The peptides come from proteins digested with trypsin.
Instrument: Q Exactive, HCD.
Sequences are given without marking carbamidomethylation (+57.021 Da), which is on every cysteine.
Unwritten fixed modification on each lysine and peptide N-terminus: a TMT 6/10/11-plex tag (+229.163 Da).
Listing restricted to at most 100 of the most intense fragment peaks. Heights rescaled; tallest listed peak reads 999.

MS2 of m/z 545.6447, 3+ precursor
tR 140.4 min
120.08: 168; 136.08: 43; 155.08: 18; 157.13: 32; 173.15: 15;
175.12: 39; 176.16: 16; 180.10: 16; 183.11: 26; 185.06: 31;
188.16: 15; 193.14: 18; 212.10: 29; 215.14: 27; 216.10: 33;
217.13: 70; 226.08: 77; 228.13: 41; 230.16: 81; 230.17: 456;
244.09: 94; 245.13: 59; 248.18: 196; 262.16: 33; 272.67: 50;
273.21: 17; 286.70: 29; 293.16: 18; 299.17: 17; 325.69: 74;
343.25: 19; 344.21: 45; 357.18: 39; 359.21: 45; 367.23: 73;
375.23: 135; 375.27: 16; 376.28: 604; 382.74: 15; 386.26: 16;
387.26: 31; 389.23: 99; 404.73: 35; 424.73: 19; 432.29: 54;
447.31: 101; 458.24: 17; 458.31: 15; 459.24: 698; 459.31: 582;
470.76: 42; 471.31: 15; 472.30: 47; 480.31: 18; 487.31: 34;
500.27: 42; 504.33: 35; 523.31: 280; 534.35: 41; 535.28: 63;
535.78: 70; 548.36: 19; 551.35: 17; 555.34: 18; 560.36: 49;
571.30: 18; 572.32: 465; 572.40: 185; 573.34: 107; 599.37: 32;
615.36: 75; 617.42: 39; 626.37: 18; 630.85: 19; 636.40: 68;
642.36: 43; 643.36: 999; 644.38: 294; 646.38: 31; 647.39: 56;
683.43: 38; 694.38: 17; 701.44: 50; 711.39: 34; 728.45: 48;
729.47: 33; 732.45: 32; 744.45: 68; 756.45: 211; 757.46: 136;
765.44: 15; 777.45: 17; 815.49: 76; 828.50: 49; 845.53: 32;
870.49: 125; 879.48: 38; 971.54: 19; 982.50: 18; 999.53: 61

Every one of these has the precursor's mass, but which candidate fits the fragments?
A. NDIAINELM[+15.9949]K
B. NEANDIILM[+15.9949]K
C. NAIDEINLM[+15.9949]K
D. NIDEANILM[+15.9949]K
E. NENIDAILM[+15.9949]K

Select A (NDIAINELM[+15.9949]K). b and y ions with a match: 13 for A, 6 for B, 7 for C, 7 for D and 6 for E.

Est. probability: 99%
Ions assigned:
ion	m/z
internal NE-CO	216.10
internal NE-H2O	226.08
internal IN	228.13
y2-CH4SO^2+	230.16
whole tag	230.17
internal NE	244.09
y2^2+	262.16
internal AIN	299.17
b1	344.21
internal INE	357.18
y1	376.28
b2	459.24
y2-CH4SO	459.31
y2	523.31
b3	572.32
y3-CH4SO	572.40
a4	615.36
y3	636.40
b4	643.36
y4-CH4SO	701.44
a5	728.45
b5	756.45
y4	765.44
y5-CH4SO	815.49
b6	870.49
y5	879.48
a7	971.54
b7-NH3	982.50
b7	999.53